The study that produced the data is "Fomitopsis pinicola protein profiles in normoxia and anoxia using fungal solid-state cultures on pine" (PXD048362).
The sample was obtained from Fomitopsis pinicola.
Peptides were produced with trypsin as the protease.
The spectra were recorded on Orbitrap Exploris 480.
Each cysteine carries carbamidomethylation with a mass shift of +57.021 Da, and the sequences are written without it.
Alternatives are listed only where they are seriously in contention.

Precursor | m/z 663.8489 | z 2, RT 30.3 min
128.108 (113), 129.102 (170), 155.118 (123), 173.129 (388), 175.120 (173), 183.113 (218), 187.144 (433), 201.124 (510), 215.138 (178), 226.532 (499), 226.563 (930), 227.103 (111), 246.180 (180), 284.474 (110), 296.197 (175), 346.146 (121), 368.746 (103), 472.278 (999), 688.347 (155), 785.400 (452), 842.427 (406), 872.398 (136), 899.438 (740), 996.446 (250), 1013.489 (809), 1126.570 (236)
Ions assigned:
ion	m/z
y2	246.180
y4	472.278
y6	688.347
y7	785.400
y8	842.427
y9	899.438
y10	1013.489
y11	1126.570
b2	201.124
y1-H2O	129.102
y10-NH3	996.446
b2-H2O	183.113
b3-H2O	296.197
a2	173.129
TI-CO internal	187.144
TI internal	215.138
EP internal	227.103
Candidate sequences: {"VTINGGPSEPEVK": "99%"}
PTMs: none
Molecular formula: C57H95N15O21
Calculated monoisotopic mass: 1325.6827 Da
Precursor mass error: +0.4 ppm
Matched intensity: 74%
Bond coverage: 8 of 12
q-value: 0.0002
Protein: glutamate--tRNA ligase (FOMPIDRAFT_1025810, S8DS14)
Neutral mass: 1325.683 Da